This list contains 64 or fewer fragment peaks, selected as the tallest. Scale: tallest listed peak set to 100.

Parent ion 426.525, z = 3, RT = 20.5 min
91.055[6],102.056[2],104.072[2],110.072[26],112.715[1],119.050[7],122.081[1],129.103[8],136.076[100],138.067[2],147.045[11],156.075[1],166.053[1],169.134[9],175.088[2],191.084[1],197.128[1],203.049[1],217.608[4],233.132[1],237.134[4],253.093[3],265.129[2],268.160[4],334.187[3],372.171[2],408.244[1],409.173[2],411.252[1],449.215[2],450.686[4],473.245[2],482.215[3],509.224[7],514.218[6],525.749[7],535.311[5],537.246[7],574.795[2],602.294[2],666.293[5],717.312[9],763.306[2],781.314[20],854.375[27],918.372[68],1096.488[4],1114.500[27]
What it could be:
1. YPVHDESRQM(+15.99) | secure
Elemental formula: C53H80N16O19S
Monoisotopic mass: 1276.5506 Da
Protein: LHFPL tetraspan subfamily member 6 protein (LHFPL6, Q9Y693)
Residues: 52-61
Precursor neutral mass: 1276.553 Da
Fragment ions: 102.056 [imm. E]; 110.072 [imm. H]; 136.076 [imm. Y]; 166.053 [y1]; 169.134 [internal PV-CO]; 197.128 [internal PV]; 237.134 [internal VH]; 253.093 [internal HD]; 334.187 [internal PVH]; 372.171 [y9+++]; 449.215 [internal PVHD]; 450.686 [y7-H2O++]; 473.245 [y4-CH4SO]; 509.224 [y8++]; 537.246 [y4]; 666.293 [y5]; 717.312 [y6-CH4SO]; 763.306 [y6-H2O]; 781.314 [y6]; 854.375 [y7-CH4SO]; 918.372 [y7]; 1096.488 [y9-H2O]; 1114.500 [y9]

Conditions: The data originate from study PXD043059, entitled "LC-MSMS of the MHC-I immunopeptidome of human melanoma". The sample was taken from Homo sapiens. Prep note: protease digestion skipped. Instrument = orbitrap.